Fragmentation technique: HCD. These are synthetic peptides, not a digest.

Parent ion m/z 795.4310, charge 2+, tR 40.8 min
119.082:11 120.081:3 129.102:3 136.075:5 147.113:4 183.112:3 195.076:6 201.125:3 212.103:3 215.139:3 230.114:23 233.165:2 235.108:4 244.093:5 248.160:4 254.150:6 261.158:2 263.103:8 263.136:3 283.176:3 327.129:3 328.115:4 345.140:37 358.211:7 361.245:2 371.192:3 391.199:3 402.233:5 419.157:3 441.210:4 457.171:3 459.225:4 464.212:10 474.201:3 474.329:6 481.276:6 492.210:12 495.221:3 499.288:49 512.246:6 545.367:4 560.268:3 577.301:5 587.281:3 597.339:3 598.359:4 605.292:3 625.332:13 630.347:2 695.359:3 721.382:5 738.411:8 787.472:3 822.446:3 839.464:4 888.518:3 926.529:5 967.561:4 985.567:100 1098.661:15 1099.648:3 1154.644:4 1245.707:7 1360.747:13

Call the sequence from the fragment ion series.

Neutral mass 1588.847 Da (precursor m/z 795.4310, 2+).

y ions, from the C-terminus, starting at water plus a proton (19.018):
y1 147.113: +128.095 = K
y2 248.160: +101.047 = T
y3 361.245: +113.085 = L/I
y4 474.329: +113.084 = L/I
y5 545.367: +71.038 = A
y7 787.472: +242.105 = maybe N + Q; order not shown
y8 888.518: +101.046 = T
y9 985.567: +97.049 = P
y10 1098.661: +113.094 = L/I
y12 1360.747: +262.086 = maybe D + F, or M + M; order not shown
MH+ exceeds the last y ion by 229.11, corresponding to maybe Q + T; order not shown

b series | from N-terminus | start H+ (1.007):
b2 230.114: +229.107 = maybe Q + T; order not shown
b3 345.140: +115.026 = D
b4 492.210: +147.070 = F
b5 605.292: +113.082 = L/I

Result: (229.107 Da)DFLPT(242.105 Da)ALLTK, incomplete where a mass is shown. Mass does not tell L from I, so L stands for either.

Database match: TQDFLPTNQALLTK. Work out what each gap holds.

The gap of 229.107 is TQ, calculated 229.106.
The gap of 242.105 is NQ, calculated 242.102.
The peptide's calculated mass is 1588.846 Da.

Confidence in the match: 99%
What each peak is: 147.113 = y1+, 248.160 = y2+, 361.245 = y3+, 474.329 = y4+, 545.367 = y5+, 787.472 = y7+, 888.518 = y8+, 985.567 = y9+, 1098.661 = y10+, 1360.747 = y12+, 230.114 = b2+, 345.140 = b3+, 492.210 = b4+, 605.292 = b5+, 129.102 = y1-H2O+, 967.561 = y9-H2O+, 212.103 = b2-H2O+, 327.129 = b3-H2O+, 328.115 = b3-NH3+, 474.201 = b4-H2O+, 587.281 = b5-H2O+, 464.212 = a4+, 577.301 = a5+, 215.139 = LT internal, 233.165 = FL-CO internal, 235.108 = DF-CO internal, 244.093 = QD internal, 261.158 = FL internal, 263.103 = DF internal, 358.211 = FLP internal, 441.210 = PTNQ internal, 512.246 = PTNQA internal, 625.332 = PTNQAL internal, 120.081 = imm(F)